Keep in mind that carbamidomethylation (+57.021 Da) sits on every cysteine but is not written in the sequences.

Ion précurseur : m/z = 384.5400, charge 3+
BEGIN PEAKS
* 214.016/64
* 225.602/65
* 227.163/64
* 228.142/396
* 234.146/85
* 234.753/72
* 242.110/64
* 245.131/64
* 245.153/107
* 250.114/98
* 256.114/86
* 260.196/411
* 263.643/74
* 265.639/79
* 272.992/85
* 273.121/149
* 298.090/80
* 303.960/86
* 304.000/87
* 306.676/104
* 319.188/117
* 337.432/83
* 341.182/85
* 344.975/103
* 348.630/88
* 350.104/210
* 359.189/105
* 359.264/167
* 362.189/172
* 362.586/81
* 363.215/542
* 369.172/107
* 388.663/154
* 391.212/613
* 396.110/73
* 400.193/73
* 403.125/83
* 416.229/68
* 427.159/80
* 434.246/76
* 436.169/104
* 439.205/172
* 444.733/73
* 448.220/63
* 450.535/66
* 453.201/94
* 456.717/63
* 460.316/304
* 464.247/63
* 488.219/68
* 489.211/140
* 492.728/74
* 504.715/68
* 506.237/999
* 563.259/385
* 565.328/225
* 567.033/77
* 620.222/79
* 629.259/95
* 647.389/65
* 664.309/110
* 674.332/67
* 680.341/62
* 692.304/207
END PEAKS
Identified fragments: 228.142 b2+, 260.196 y2+, 359.264 y3+, 363.215 a3+, 388.663 b7-NH3++, 391.212 b3+, 460.316 y4+, 488.219 b4-H2O+, 489.211 b4-NH3+, 506.237 b4+, 563.259 b5+, 664.309 a6+, 692.304 b6+
Proposed peptide: RAYDGETVIK [almost certain]
Molecular formula: C50H82N14O17 | Monoisotopic mass: 1150.5982 Da | Explained intensity: 49% | Cleavages seen: 7 of 9 | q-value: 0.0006 | Protein match: MIOREX complex component 6 (MRX6, P48564) | Taxon: Saccharomyces cerevisiae | Observed mass: 1150.598 Da | Order not shown by the fragments: R1-A2, I9-K10

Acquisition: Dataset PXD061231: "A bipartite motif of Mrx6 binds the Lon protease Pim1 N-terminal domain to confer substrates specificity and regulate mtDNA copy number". Species sampled: Saccharomyces cerevisiae. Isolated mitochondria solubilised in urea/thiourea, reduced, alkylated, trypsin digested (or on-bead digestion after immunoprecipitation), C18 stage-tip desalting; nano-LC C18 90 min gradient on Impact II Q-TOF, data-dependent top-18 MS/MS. Sample details: material: mitochondria. Digested with trypsin. Acquisition was done on impact II. Processing: isotope clusters collapsed and converted to charge 1; other peaks left as measured.